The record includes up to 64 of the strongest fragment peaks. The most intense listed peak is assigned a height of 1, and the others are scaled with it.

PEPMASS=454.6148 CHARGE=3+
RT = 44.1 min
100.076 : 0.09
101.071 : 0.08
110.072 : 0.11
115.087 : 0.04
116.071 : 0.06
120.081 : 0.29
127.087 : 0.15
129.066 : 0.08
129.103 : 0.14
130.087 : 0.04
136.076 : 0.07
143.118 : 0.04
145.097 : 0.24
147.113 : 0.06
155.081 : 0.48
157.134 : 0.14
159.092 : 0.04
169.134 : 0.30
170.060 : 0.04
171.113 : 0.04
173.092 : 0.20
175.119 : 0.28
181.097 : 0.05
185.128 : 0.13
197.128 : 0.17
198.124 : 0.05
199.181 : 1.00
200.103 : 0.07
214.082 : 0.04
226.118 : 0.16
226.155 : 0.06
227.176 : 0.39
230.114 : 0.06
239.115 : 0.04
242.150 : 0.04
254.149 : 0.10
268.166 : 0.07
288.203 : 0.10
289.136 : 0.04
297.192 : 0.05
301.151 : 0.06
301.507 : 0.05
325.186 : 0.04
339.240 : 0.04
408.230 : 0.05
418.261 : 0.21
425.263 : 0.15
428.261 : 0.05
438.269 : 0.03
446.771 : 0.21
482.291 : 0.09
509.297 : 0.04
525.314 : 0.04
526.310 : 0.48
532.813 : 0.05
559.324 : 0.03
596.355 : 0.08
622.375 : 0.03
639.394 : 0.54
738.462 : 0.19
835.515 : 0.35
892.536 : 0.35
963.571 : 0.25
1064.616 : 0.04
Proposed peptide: LLATAGPVLTHLR
Assignment confidence: high, 99%
Mods: none
Chemical formula: C62H108N18O16
Calculated monoisotopic mass: 1360.8191 Da
Precursor mass error: +2.6 ppm
Cleavages seen: 11 of 12
Protein match: IclR family transcriptional regulator NdgR (ndgR, A0ABY6IFK5)
Location: 80-92
Species: Streptomyces peucetius
Precursor neutral mass: 1360.823 Da
Peak assignments: 199.181 is a2, 639.394 is y5, 526.310 is y4, 155.081 is internal GP, 227.176 is b2, 835.515 is y7, 892.536 is y8, 169.134 is internal PV-CO, 175.119 is y1, 963.571 is y9, 145.097 is internal AT-CO, 418.261 is y7 2+, 446.771 is y8 2+, 173.092 is internal AT, 738.462 is y6, 197.128 is internal PV, 226.118 is internal AGP, 127.087 is internal GP-CO, 425.263 is y3, 157.134 is internal LA-CO, 185.128 is internal LA, 110.072 is imm(H), 288.203 is y2, 254.149 is internal GPV, 482.291 is y9 2+, 101.071 is internal AG-CO, 129.066 is internal AG, 301.151 is internal ATAG, 230.114 is internal TAG, 532.813 is y10 2+, 325.186 is internal AGPV, 1064.616 is y10, 239.115 is internal TH, 559.324 is y11-H2O 2+

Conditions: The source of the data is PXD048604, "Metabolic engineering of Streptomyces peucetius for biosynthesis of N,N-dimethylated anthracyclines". Sample origin: Streptomyces peucetius subsp. caesius. The proteins had been digested by trypsin. The spectra come from Q Exactive HF, and fragmentation was by HCD.